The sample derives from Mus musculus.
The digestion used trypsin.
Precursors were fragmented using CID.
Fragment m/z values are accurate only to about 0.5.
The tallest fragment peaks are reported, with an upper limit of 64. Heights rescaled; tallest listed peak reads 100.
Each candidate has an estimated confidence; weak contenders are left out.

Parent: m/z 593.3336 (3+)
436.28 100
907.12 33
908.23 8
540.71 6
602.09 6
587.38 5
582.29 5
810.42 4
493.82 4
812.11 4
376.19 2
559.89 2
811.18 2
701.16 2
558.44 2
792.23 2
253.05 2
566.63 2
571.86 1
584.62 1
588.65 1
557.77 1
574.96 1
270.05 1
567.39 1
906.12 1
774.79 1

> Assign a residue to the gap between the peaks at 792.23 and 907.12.
For a gap of 114.89, the match is aspartate (D), with residue mass 115.03.

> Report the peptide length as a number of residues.
A total of 11 residues.

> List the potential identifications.
(+229.16)-FTANEDIRPEK(+229.16), 99%

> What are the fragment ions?
y1	376.19
y3	602.09
y5^2	436.28
y6^2	493.82
b5	792.23
b6	907.12
precursor-H2O^3	587.38
b6 isotope	908.23

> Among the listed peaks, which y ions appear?
y1, y3, y5 and y6.

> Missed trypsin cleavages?
Count: 0.